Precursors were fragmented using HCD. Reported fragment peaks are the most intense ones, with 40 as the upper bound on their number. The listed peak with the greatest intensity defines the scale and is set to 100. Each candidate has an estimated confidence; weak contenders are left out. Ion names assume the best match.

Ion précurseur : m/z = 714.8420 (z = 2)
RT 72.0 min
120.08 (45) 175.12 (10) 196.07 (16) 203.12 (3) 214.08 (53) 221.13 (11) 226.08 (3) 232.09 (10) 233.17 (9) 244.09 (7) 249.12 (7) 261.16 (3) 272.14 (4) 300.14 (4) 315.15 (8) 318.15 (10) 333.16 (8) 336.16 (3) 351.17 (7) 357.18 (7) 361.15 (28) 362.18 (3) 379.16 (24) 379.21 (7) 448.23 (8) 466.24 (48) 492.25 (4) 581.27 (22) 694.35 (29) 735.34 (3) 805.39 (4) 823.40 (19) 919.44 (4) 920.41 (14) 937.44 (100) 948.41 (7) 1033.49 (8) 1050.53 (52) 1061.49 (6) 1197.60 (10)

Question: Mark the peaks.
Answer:
y1+ +R: 175.12
y3+ +GF: 379.21
y4+ +S: 466.24
y5+ +D: 581.27
y6+ +L: 694.35
y7+ +E: 823.40
y8+ +N: 937.44
y9+ +I: 1050.53
y10+ +F: 1197.60
b2+ +[Carbamyl]-ST: 232.09
b3+ +F: 379.16
b4+ +I: 492.25
y3-NH3+: 362.18
y4-H2O+: 448.23
y7-H2O+: 805.39
y8-H2O+: 919.44
y8-NH3+: 920.41
y9-NH3+: 1033.49
b2-H2O+: 214.08
b3-H2O+: 361.15
a3+: 351.17
internal TF-CO: 221.13
internal NE-H2O: 226.08
internal FI-CO: 233.17
internal NE: 244.09
internal TF: 249.12
internal FI: 261.16
internal INE: 357.18
imm(F): 120.08

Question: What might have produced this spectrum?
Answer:
1. [Carbamyl]-STFINELDSGFR (prob. 99%)

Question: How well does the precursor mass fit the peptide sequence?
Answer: Error in ppm: +0.9 (calculated m/z 714.8413).